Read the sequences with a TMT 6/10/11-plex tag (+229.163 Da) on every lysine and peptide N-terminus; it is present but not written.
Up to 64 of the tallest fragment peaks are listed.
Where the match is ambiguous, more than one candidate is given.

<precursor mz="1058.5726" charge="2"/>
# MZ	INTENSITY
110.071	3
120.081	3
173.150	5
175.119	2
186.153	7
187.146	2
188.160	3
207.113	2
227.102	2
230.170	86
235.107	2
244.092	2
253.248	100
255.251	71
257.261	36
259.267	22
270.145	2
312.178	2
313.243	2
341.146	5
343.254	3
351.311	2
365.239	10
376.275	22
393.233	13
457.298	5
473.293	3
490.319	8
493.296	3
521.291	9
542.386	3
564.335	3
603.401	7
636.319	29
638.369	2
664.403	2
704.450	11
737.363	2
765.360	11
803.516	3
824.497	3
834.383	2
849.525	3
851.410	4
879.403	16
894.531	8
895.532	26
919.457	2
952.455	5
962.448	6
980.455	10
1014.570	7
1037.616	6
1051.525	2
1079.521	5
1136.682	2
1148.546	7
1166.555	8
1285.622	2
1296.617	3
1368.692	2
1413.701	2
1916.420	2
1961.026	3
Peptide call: YQDENTVSFVTLNK
Reliability: 99%
Competing matches: none close
Elemental formula: C89[13C]8H152N20[15N]2O30 | Monoisotopic mass: 2115.1254 Da | Precursor mass error: +2.5 ppm | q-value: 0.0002 | Stretches of unproven order: none
Interpreted peaks: Imm-F = 120.08; whole tag = 230.17; a1 = 365.24; y1 = 376.28; b1 = 393.23; y2-17 = 473.29; y2 = 490.32; a2 = 493.30; b2 = 521.29; y3 = 603.40; b3 = 636.32; y4 = 704.45; a4 = 737.36; b4 = 765.36; y5 = 803.52; a5 = 851.41; b5 = 879.40; a6 = 952.46; b6-18 = 962.45; b6 = 980.46; y7 = 1037.62; a7 = 1051.53; b7 = 1079.52; y8 = 1136.68; b8-18 = 1148.55; b8 = 1166.56

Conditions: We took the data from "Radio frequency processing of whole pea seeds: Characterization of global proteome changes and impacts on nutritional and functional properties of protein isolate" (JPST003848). Taxon: Lathyrus oleraceus subsp. oleraceus. Sample details: material: seed protein isolate. Protein digestion was performed with trypsin. Instrument used: Q Exactive.